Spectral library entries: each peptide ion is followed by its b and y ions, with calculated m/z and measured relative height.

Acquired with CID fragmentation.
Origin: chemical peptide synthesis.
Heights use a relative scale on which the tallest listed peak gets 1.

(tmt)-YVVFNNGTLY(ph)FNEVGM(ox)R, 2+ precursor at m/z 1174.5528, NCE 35
379.176,0.040 "y_3"; 393.234,0.200 "b_1"; 478.244,0.090 "y_4"; 492.302,0.370 "b_2"; 591.370,0.530 "b_3"; 607.287,0.060 "y_5"; 612.760,0.020 "y_9++"; 663.283,0.010 "y_10++"; 691.794,0.010 "y_11++"; 721.330,0.060 "y_6"
738.439,0.340 "b_4"; 748.816,0.020 "y_12++"; 805.837,0.050 "y_13++"; 852.482,0.320 "b_5"; 868.398,0.170 "y_7"; 879.371,0.020 "y_14++"; 928.906,0.050 "y_15++"; 966.525,0.340 "b_6"; 978.440,0.040 "y_16++"; 1023.546,0.100 "b_7"
1111.428,0.300 "y_8"; 1124.594,1.000 "b_8"; 1224.512,0.110 "y_9"; 1237.678,0.180 "b_9"; 1325.560,0.060 "y_10"; 1382.581,0.290 "y_11"; 1480.708,0.130 "b_10"; 1496.624,0.120 "y_12"; 1610.667,0.130 "y_13"; 1627.776,0.060 "b_11"
1741.819,0.080 "b_12"; 1757.735,0.180 "y_14"; 1856.804,0.140 "y_15"; 1870.861,0.110 "b_13"; 1955.872,0.070 "y_16"; 1969.930,0.110 "b_14"

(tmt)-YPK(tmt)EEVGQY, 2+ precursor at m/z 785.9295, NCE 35
393.234,0.340 "b_1"; 488.797,0.240 "b_4++"; 490.286,0.020 "b_2"; 553.318,0.820 "b_5++"; 589.816,0.050 "y_8++"; 602.853,0.460 "b_6++"; 631.363,0.290 "b_7++"; 695.393,1.000 "b_8++"; 847.544,0.030 "b_3"; 976.587,0.050 "b_4"
1081.573,0.020 "y_7"; 1105.629,0.080 "b_5"; 1178.625,0.850 "y_8"; 1204.698,0.060 "b_6"; 1261.719,0.050 "b_7"

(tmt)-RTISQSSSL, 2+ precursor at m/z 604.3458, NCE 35
219.134,0.103 "y_2"; 344.221,0.207 "b_4++"; 386.271,0.103 "b_1"; 408.250,0.241 "b_5++"; 451.766,0.276 "b_6++"; 487.319,0.103 "b_2"; 495.283,0.621 "b_7++"; 521.257,0.138 "y_5"; 538.799,1.000 "b_8++"; 687.435,0.103 "b_4"
721.373,0.103 "y_7"; 815.494,0.207 "b_5"; 822.420,0.034 "y_8"; 902.526,0.103 "b_6"; 989.558,0.138 "b_7"; 1076.590,0.034 "b_8"

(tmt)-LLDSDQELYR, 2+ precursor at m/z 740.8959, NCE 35
338.182,0.020 "y_2"; 343.254,0.200 "b_1"; 451.266,0.200 "y_3"; 456.338,0.140 "b_2"; 571.365,1.000 "b_3"; 580.309,0.030 "y_4"; 658.397,0.070 "b_4"; 708.367,0.980 "y_5"; 773.424,0.870 "b_5"; 823.394,0.030 "y_6"
901.483,0.090 "b_6"; 910.427,0.920 "y_7"; 1025.453,0.180 "y_8"; 1030.525,0.320 "b_7"; 1138.537,0.260 "y_9"; 1143.609,0.170 "b_8"; 1306.673,0.100 "b_9"

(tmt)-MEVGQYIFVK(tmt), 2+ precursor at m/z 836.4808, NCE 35
361.211,0.280 "b_1"; 376.276,0.720 "y_1"; 475.344,0.350 "y_2"; 490.253,1.000 "b_2"; 589.322,0.460 "b_3"; 591.858,0.030 "y_8++"; 622.413,0.940 "y_3"; 646.343,0.240 "b_4"; 735.497,0.520 "y_4"; 774.402,0.690 "b_5"
898.560,0.470 "y_5"; 937.465,0.750 "b_6"; 1026.619,0.130 "y_6"; 1050.549,0.700 "b_7"; 1083.640,0.870 "y_7"; 1182.708,0.450 "y_8"; 1197.618,0.500 "b_8"; 1296.686,0.430 "b_9"; 1311.751,0.280 "y_9"

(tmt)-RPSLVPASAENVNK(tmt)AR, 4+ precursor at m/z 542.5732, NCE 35
175.119,0.020 "y_1"; 285.682,0.060 "b_3++"; 342.224,0.180 "b_4++"; 359.232,0.020 "y_4++"; 377.554,0.360 "y_8+++"; 386.271,0.030 "b_1"; 391.758,0.280 "b_5++"; 408.766,0.030 "y_5++"; 440.284,0.090 "b_6++"; 462.595,0.250 "y_11+++"
465.788,0.230 "y_6++"; 475.803,0.100 "b_7++"; 519.319,0.060 "b_8++"; 530.309,0.030 "y_7++"; 554.837,0.090 "b_9++"; 565.828,0.080 "y_8++"; 570.356,0.020 "b_3"; 609.344,0.460 "y_9++"; 619.359,0.210 "b_10++"; 641.379,0.050 "b_14+++"
644.862,0.220 "y_10++"; 665.058,0.230 "b_15+++"; 676.380,0.150 "b_11++"; 683.440,0.090 "b_4"; 693.389,1.000 "y_11++"; 717.457,0.040 "y_4"; 725.914,0.050 "b_12++"; 742.923,0.140 "y_12++"; 782.509,0.200 "b_5"; 799.465,0.040 "y_13++"
891.507,0.040 "y_15++"; 930.568,0.010 "y_6"; 950.598,0.010 "b_7"

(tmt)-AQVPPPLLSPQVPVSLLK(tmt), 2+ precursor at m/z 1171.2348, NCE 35
376.276,0.030 "y_1"; 429.266,0.210 "b_2"; 489.360,0.020 "y_2"; 528.334,0.460 "b_3"; 602.444,0.010 "y_3"; 605.392,0.030 "y_9++"; 625.387,0.030 "b_4"; 689.476,0.040 "y_4"; 810.518,0.030 "y_13++"; 859.045,0.100 "y_14++"
885.597,0.220 "y_6"; 907.571,1.000 "y_15++"; 932.577,0.020 "b_7"; 957.105,0.040 "y_16++"; 984.665,0.020 "y_7"; 1045.661,0.090 "b_8"; 1132.693,0.080 "b_9"; 1209.777,0.190 "y_9"; 1296.809,0.180 "y_10"; 1357.804,0.010 "b_11"
1409.893,0.040 "y_11"; 1456.873,0.090 "b_12"; 1620.030,0.060 "y_13"; 1652.994,0.020 "b_14"; 1717.083,0.110 "y_14"; 1814.135,0.800 "y_15"; 1913.204,0.020 "y_16"; 1966.194,0.020 "b_17"

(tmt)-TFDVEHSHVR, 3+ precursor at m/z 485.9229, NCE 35
175.119,0.079 "y_1"; 249.643,0.020 "y_4++"; 274.187,0.039 "y_2"; 318.172,0.316 "y_5++"; 331.218,0.013 "b_1"; 382.694,0.026 "y_6++"; 411.246,0.132 "y_3"; 432.228,0.658 "y_7++"; 478.286,0.026 "b_2"; 479.745,1.000 "b_6++"
498.278,0.276 "y_4"; 523.261,0.118 "b_7++"; 563.275,0.020 "y_9++"; 591.791,0.013 "b_8++"; 593.313,0.579 "b_3"; 635.337,0.145 "y_5"; 641.325,0.125 "b_9++"; 692.382,0.132 "b_4"; 764.380,0.020 "y_6"; 821.424,0.217 "b_5"
958.483,0.007 "b_6"

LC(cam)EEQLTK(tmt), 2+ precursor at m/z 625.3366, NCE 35
274.122,0.110 "b_2"; 376.276,0.470 "y_1"; 403.165,0.070 "b_3"; 477.323,1.000 "y_2"; 488.779,0.010 "y_6++"; 532.207,0.140 "b_4"; 568.795,0.120 "y_7++"; 590.407,0.410 "y_3"; 660.266,0.160 "b_5"; 718.466,0.230 "y_4"
773.350,0.350 "b_6"; 847.509,0.170 "y_5"; 874.398,0.140 "b_7"; 976.551,0.210 "y_6"

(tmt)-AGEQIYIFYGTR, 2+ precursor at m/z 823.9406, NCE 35
276.167,0.020 "y_2"; 301.207,0.250 "b_1"; 333.188,0.100 "y_3"; 358.229,0.150 "b_2"; 460.237,0.040 "y_7++"; 487.271,0.740 "b_3"; 496.251,0.200 "y_4"; 516.779,0.010 "y_8++"; 615.330,0.760 "b_4"; 643.320,0.480 "y_5"
645.330,0.030 "y_10++"; 673.841,0.010 "y_11++"; 728.414,0.820 "b_5"; 756.404,0.270 "y_6"; 891.477,0.950 "b_6"; 919.467,0.640 "y_7"; 1004.561,1.000 "b_7"; 1032.551,0.360 "y_8"; 1151.630,0.630 "b_8"; 1160.610,0.710 "y_9"
1289.652,0.130 "y_10"; 1314.693,0.290 "b_9"; 1346.674,0.570 "y_11"; 1371.715,0.100 "b_10"; 1472.762,0.200 "b_11"

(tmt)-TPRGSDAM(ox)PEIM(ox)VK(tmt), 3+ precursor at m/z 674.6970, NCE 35
376.276,0.143 "y_1"; 422.230,1.000 "b_6++"; 481.283,0.143 "y_6++"; 531.266,0.143 "b_8++"; 622.380,0.143 "y_3"; 644.314,0.286 "b_10++"; 647.833,0.428 "y_9++"; 700.856,0.286 "b_11++"

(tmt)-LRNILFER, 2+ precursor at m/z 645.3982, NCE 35
304.162,0.030 "y_2"; 343.254,0.050 "b_1"; 363.745,0.020 "b_4++"; 420.287,0.080 "b_5++"; 451.230,0.050 "y_3"; 474.275,0.070 "y_7++"; 493.821,0.090 "b_6++"; 499.355,0.110 "b_2"; 558.342,0.380 "b_7++"; 564.314,0.090 "y_4"
613.398,0.160 "b_3"; 677.398,0.070 "y_5"; 726.482,0.060 "b_4"; 791.441,0.190 "y_6"; 839.566,0.100 "b_5"; 947.542,0.020 "y_7"; 986.635,0.100 "b_6"; 1115.677,1.000 "b_7"

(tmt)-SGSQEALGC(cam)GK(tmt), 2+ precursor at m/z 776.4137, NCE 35
317.202,0.100 "b_1"; 374.224,0.060 "b_2"; 376.276,0.120 "y_1"; 433.297,0.270 "y_2"; 461.256,0.100 "b_3"; 589.314,0.240 "b_4"; 589.805,0.050 "y_9++"; 593.328,0.270 "y_3"; 618.316,0.020 "y_10++"; 650.349,1.000 "y_4"
718.357,0.980 "b_5"; 763.433,0.460 "y_5"; 789.394,0.530 "b_6"; 834.471,0.810 "y_6"; 902.478,0.540 "b_7"; 959.500,0.210 "b_8"; 963.513,0.290 "y_7"; 1091.572,0.170 "y_8"; 1119.530,0.140 "b_9"; 1176.552,0.110 "b_10"
1178.604,0.110 "y_9"; 1235.625,0.300 "y_10"

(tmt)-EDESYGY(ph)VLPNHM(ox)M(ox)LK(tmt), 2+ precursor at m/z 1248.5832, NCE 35
359.213,0.020 "b_1"; 376.276,0.090 "y_1"; 474.240,0.420 "b_2"; 489.360,0.050 "y_2"; 603.282,0.180 "b_3"; 622.838,0.010 "y_8++"; 636.395,0.050 "y_3"; 672.372,0.050 "y_9++"; 690.314,0.100 "b_4"; 783.431,0.060 "y_4"
793.887,0.010 "y_10++"; 822.398,0.010 "y_11++"; 853.378,0.210 "b_5"; 857.372,0.040 "b_12++"; 903.930,0.020 "y_12++"; 910.399,0.090 "b_6"; 920.490,0.090 "y_5"; 930.889,0.050 "b_13++"; 947.446,0.040 "y_13++"; 1004.407,0.070 "b_14++"
1011.967,0.050 "y_14++"; 1034.532,0.040 "y_6"; 1060.949,0.080 "b_15++"; 1069.480,0.050 "y_15++"; 1131.585,0.940 "y_7"; 1153.429,0.300 "b_7"; 1252.497,0.150 "b_8"; 1343.738,0.100 "y_9"; 1365.581,1.000 "b_9"; 1462.634,0.010 "b_10"
1576.677,0.080 "b_11"; 1586.767,0.020 "y_10"; 1643.789,0.080 "y_11"; 1713.736,0.070 "b_12"; 1806.852,0.030 "y_12"; 1860.771,0.100 "b_13"; 1893.884,0.060 "y_13"